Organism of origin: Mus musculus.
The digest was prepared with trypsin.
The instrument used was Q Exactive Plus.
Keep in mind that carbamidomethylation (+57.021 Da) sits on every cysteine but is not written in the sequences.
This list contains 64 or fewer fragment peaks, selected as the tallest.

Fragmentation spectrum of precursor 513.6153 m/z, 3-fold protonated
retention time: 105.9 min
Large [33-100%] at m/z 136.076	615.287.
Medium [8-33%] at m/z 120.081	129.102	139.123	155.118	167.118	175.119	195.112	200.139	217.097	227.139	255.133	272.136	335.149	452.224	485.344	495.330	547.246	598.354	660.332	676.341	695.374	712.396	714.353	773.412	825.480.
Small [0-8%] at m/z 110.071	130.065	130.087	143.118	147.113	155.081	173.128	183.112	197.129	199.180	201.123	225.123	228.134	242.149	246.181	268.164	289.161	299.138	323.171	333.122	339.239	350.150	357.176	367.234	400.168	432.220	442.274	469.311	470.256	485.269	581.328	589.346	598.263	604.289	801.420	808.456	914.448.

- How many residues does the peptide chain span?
  12 amino acid residues.

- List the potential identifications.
  * NLKLENLVYYNR (high, 99%)

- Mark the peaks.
  136.076 = imm. Y; 175.119 = y1; 200.139 = a2; 228.134 = b2; 272.136 = y2-NH3; 289.161 = y2; 357.176 = internal LEN; 452.224 = y3; 469.311 = b4; 470.256 = internal LENL; 485.269 = internal KLEN; 581.328 = b5-NH3; 598.263 = y4-NH3; 598.354 = b5; 615.287 = y4; 695.374 = b6-NH3; 712.396 = b6; 714.353 = y5; 808.456 = b7-NH3; 825.480 = b7

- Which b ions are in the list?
  b2, b4, b5, b6 and b7.